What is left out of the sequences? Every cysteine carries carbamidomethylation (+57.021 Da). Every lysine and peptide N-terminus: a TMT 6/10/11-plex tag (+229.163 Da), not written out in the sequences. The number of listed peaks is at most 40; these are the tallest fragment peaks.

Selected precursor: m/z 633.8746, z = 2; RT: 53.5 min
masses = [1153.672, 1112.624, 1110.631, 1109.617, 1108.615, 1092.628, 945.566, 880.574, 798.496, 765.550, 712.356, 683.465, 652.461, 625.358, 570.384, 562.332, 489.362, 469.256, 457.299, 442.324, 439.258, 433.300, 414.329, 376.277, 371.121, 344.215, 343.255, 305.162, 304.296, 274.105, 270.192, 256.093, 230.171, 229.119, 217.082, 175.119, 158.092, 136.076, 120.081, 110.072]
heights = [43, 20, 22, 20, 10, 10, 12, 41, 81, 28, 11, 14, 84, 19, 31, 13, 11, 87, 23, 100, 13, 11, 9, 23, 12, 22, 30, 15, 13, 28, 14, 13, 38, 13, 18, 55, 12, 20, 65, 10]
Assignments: y1 (175.12); y3 (469.26); b1 (344.22); b2 (457.30); b3 (570.38); b4 (683.47); b5 (798.50); b6 (945.57); b7 (1092.63); y1-NH3 (158.09); y2-NH3 (305.16); precursor-NH3²⁺ (625.36); int(ID) (229.12); Imm-F (120.08); intact tag (230.17)
Rank 1: NLLIDFFR
How sure: 0.99
Modified residues: only the fixed ones
Monoisotopic mass: 1265.7335 Da
Error: +0.9 ppm
Share of listed intensity explained: 45%
Backbone bonds with an ion: 7 of 7
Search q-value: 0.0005
Neutral mass: 1265.735 Da

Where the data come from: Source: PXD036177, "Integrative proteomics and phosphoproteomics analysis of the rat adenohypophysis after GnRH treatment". Sample from Rattus norvegicus. Sample details: material: adenohypophysis; multiplexed conditions: negative control and GnRH (gonadorelin) treated. Cleavage enzyme: trypsin. Instrument and fragmentation method: Q Exactive HF, HCD.